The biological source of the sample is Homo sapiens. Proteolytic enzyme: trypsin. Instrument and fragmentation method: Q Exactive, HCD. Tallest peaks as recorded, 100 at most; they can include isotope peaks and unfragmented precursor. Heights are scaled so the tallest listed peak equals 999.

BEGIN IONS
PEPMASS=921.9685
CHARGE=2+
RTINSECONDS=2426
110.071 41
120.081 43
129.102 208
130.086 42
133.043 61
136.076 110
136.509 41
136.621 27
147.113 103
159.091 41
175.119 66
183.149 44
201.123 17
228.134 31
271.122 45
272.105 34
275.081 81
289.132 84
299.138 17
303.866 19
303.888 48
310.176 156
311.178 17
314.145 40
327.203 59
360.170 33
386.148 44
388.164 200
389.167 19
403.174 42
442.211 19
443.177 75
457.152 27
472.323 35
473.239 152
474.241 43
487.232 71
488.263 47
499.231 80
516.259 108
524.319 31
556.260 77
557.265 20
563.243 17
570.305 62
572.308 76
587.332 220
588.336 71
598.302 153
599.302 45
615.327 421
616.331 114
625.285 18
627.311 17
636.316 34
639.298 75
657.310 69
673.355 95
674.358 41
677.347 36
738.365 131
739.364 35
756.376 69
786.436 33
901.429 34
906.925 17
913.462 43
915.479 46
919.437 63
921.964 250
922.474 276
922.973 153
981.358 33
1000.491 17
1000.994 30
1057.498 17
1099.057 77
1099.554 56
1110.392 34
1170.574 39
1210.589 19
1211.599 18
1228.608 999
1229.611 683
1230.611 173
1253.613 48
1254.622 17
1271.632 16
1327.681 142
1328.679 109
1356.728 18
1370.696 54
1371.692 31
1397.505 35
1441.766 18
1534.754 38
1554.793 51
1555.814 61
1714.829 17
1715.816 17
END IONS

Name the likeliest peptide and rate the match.
KC(cam)NLVPTDEITVYYK - firm

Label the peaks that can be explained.
147.113 → y1
310.176 → y2
473.239 → y3
572.308 → y4
673.355 → y5
786.436 → y6
915.479 → y7
1228.608 → y10
1327.681 → y11
1554.793 → y13
1714.829 → y14
289.132 → b2
403.174 → b3
516.259 → b4
615.327 → b5
1057.498 → b9
1170.574 → b10
1271.632 → b11
636.316 → b11 2+
1370.696 → b12
129.102 → y1-H2O
130.086 → y1-NH3
1210.589 → y10-H2O
271.122 → b2-H2O
272.105 → b2-NH3
386.148 → b3-NH3
499.231 → b4-NH3
598.302 → b5-NH3
1253.613 → b11-H2O
627.311 → b11-H2O 2+
677.347 → b12-NH3 2+
488.263 → a4
587.332 → a5
913.462 → p-NH3 2+
921.964 → p 2+
201.123 → TV internal
228.134 → NL internal
275.081 → C(cam)N internal
327.203 → NLV internal
388.164 → C(cam)NL internal
443.177 → PTDE internal
487.232 → C(cam)NLV internal
556.260 → PTDEI internal
657.310 → PTDEIT internal
133.043 → immonium C(cam)
136.076 → immonium Y
311.178 → y2 M+1
389.167 → C(cam)NL internal M+1
474.241 → y3 M+1
557.265 → PTDEI internal M+1
588.336 → a5 M+1
599.302 → b5-NH3 M+1
616.331 → b5 M+1
674.358 → y5 M+1
922.474 → p 2+ M+1
922.973 → p 2+ M+2
1211.599 → y10-H2O M+1
1229.611 → y10 M+1
1230.611 → y10 M+2
1254.622 → b11-H2O M+1
1328.679 → y11 M+1
1371.692 → b12 M+1

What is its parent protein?
Isoleucine--tRNA ligase, cytoplasmic (IARS1, P41252), residues 1000 to 1014.

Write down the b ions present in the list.
b2, b3, b4, b5, b9, b10, b11 and b12.

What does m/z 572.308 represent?
m/z 572.308 = y4; the last 4 residues (VYYK), charge 1+.